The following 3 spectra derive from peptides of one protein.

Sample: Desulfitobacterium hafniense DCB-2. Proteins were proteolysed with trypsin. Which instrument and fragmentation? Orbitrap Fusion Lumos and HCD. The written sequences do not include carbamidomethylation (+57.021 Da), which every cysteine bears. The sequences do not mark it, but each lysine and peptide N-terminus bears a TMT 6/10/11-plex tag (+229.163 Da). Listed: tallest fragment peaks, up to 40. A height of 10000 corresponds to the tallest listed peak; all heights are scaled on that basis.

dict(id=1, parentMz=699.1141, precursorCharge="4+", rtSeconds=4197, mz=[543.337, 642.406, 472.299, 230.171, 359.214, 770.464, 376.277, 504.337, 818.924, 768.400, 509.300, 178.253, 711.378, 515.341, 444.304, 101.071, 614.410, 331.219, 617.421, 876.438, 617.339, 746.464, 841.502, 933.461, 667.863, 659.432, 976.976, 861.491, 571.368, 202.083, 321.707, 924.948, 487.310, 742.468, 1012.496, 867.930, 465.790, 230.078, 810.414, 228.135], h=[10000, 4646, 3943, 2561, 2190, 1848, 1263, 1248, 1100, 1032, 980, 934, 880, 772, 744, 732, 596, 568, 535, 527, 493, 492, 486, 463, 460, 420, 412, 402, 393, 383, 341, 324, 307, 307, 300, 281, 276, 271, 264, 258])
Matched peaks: {"376.277": "y1", "504.337": "y2", "617.421": "y3", "746.464": "y4", "861.491": "y5", "509.300": "y6^2", "617.339": "y8^2", "667.863": "y9^2", "711.378": "y10^2", "768.400": "y11^2", "818.924": "y12^2", "876.438": "y13^2", "933.461": "y14^2", "976.976": "y15^2", "1012.496": "y16^2", "359.214": "b1", "472.299": "b2", "543.337": "b3", "642.406": "b4", "770.464": "b5", "841.502": "b6", "487.310": "y2-NH3", "810.414": "y12-NH3^2", "867.930": "y13-NH3^2", "924.948": "y14-NH3^2", "331.219": "a1", "444.304": "a2", "515.341": "a3", "614.410": "a4", "742.468": "a5", "202.083": "internal SN", "228.135": "internal VQ", "230.078": "internal ND", "101.071": "immonium Q", "230.171": "cleaved tag"}
Match: ELAVQASNDTNSTTDRDEIQK (near certain)

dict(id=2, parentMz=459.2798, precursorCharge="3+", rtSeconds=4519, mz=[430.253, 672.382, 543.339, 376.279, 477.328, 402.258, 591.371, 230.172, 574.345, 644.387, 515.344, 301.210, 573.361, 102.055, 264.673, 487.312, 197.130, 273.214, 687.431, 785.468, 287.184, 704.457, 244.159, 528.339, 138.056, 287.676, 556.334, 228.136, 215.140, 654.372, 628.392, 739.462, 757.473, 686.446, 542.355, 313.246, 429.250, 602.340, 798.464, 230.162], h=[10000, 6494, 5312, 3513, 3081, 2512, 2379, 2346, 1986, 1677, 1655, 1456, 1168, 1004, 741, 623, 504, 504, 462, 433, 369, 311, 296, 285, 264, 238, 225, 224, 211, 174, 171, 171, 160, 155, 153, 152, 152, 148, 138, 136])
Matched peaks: {"376.279": "y1", "477.328": "y2", "591.371": "y3", "704.457": "y4", "301.210": "b1", "430.253": "b2", "543.339": "b3", "672.382": "b4", "785.468": "b5", "230.162": "y2-H2O^2", "573.361": "y3-H2O", "574.345": "y3-NH3", "287.184": "y3-H2O^2", "287.676": "y3-NH3^2", "686.446": "y4-H2O", "687.431": "y4-NH3", "654.372": "b4-H2O", "273.214": "a1", "402.258": "a2", "515.344": "a3", "644.387": "a4", "757.473": "a5", "228.136": "internal LN", "102.055": "immonium E", "230.172": "cleaved tag"}
Match: AEIELNTK (near certain)

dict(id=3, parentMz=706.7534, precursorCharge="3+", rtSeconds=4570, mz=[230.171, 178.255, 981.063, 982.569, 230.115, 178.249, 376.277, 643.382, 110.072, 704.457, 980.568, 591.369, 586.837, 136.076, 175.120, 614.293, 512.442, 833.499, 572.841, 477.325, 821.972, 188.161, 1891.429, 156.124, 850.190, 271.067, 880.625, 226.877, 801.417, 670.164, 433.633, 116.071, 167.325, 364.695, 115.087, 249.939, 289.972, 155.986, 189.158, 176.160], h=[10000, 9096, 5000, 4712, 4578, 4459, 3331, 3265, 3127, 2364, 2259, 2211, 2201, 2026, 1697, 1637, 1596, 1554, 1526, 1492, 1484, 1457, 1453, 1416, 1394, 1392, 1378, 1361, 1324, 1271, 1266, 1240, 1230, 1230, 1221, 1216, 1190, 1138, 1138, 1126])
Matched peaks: {"376.277": "y1", "477.325": "y2", "591.369": "y3", "704.457": "y4", "833.499": "y5", "586.837": "b7^2", "643.382": "b8^2", "230.171": "cleaved tag"}
Match: AENAKAEIELNTK (near certain)

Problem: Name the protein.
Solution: Flagellin (Dhaf_4189, B8FTV4).

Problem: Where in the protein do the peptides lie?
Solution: ELAVQASNDTNSTTDRDEIQK (92-112), AENAKAEIELNTK (146-158), AEIELNTK (151-158).

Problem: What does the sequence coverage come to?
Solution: Of 385 residues, they cover 34 (9%).